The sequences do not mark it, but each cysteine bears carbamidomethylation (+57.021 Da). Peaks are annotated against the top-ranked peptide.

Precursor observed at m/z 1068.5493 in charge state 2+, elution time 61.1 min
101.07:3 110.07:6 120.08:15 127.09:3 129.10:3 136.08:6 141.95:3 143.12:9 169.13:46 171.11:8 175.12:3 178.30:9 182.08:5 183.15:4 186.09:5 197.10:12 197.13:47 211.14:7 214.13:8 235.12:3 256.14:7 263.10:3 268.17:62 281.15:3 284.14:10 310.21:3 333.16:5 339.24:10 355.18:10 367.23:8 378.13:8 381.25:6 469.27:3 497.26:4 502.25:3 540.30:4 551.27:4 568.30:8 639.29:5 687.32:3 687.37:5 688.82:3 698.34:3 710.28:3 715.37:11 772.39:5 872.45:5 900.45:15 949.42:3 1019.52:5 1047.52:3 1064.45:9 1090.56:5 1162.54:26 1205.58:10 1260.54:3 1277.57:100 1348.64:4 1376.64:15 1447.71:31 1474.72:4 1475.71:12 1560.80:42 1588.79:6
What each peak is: 101.07: imm Q | 120.08: imm F | 136.08: imm Y | 182.08: y1 | 197.10: b2-NH3 | 214.13: b2 | 268.17: internal PVA | 281.15: y2 | 310.21: internal VLP | 333.16: internal FGQ | 355.18: internal PWA | 367.23: internal PVAV | 378.13: internal FDD | 381.25: internal LPVA | 469.27: a4 | 497.26: b4 | 502.25: internal PWAF | 540.30: a5 | 551.27: b5-NH3 | 568.30: b5 | 639.29: b11^2 | 687.32: internal PWAFGQ | 687.37: a6 | 688.82: b12^2 | 698.34: b6-NH3 | 715.37: b6 | 772.39: b7 | 872.45: a8 | 900.45: b8 | 1019.52: a9 | 1047.52: b9 | 1162.54: b10 | 1260.54: b11-NH3 | 1277.57: b11 | 1348.64: a12 | 1376.64: b12 | 1447.71: a13 | 1475.71: b13 | 1560.80: a14 | 1588.79: b14
Putative peptide: GRPWAFGQFDDVVLPVAVY (confidence 0.99)
Molecular formula: C103H146N24O26
Theoretical neutral mass: 2135.0840 Da
Error: +0.0 ppm
Intensity explained: 69%
Backbone bonds with an ion: 14 of 18
Source protein: protein-glutamine gamma-glutamyltransferase (O3P69_015979, A0AAW0T978)
Position in protein: 229-247
Neutral mass: 2135.084 Da
Peptide ends: one end was not made by the enzyme
Order taken from the database: G1-R2, P3-W4, P15-A17

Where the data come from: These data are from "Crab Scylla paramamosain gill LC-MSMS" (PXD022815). The sample analysed here came from Scylla paramamosain. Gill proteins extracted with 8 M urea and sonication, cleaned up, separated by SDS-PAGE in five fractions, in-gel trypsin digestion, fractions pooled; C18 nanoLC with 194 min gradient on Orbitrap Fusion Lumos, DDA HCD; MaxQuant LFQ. Protease for the digest: trypsin. The mass spectrometer used was Orbitrap Fusion Lumos, with HCD as the fragmentation method.